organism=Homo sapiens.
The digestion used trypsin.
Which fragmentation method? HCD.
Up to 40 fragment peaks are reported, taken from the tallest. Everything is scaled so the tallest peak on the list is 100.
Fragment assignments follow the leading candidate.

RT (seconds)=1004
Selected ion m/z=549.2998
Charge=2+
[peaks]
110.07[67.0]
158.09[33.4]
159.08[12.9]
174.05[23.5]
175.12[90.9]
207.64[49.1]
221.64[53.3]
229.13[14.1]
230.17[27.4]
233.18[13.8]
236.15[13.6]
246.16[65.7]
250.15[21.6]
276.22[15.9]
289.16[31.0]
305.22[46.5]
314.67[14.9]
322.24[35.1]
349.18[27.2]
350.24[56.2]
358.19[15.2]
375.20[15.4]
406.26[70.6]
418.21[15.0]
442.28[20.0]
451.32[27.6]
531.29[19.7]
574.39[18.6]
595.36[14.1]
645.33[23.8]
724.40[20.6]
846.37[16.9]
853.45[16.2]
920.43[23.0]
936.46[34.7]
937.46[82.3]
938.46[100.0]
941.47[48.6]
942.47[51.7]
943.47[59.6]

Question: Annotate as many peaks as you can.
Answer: {"y1+": 175.12, "y2+": 246.16, "y3+": 375.20, "y1-NH3+": 158.09, "y2-NH3+": 229.13, "tag ion": 305.22}

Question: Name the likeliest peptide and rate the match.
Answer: [+304.2071]-FAAEEAR, probable